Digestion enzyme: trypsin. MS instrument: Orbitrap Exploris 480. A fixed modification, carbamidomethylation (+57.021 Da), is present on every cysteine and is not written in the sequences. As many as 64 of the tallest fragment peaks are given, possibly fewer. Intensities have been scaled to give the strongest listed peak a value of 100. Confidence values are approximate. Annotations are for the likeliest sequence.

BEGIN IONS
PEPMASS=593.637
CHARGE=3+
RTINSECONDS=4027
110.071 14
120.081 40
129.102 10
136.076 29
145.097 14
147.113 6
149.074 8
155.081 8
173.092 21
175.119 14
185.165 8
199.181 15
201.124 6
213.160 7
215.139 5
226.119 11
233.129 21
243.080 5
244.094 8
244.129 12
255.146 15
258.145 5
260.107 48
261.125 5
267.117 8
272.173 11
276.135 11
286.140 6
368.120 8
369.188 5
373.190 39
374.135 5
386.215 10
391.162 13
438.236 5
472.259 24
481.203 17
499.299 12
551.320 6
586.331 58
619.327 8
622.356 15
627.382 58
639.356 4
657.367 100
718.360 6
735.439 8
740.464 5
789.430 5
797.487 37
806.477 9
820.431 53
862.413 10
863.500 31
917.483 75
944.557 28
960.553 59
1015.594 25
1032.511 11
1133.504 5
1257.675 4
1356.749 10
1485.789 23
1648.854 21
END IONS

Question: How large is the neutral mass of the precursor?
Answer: 1777.889 Da, from (m/z − 1.00728) × 3.

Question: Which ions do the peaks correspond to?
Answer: 175.119: y1 +R; 272.173: y2 +P; 386.215: y3 +N; 499.299: y4 +L; 586.331: y5 +S; 657.367: y6 +A; 820.431: y7 +Y; 917.483: y8 +P; 1032.511: y9 +D; 260.107: b2 +MQ; 373.190: b3 +I; 472.259: b4 +V; 619.327: b5 +F; 862.413: b7 +QD; 255.146: y2-NH3; 369.188: y3-NH3; 639.356: y6-H2O; 243.080: b2-NH3; 185.165: internal-IV-CO; 201.124: internal-SL; 213.160: internal-IV; 233.129: internal-PY-CO; 244.094: internal-QD; 261.125: internal-PY; 276.135: internal-FQ; 391.162: internal-FQD; 120.081: immonium F; 136.076: immonium Y

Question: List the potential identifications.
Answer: MQIVFQDPYASLNPR - 99%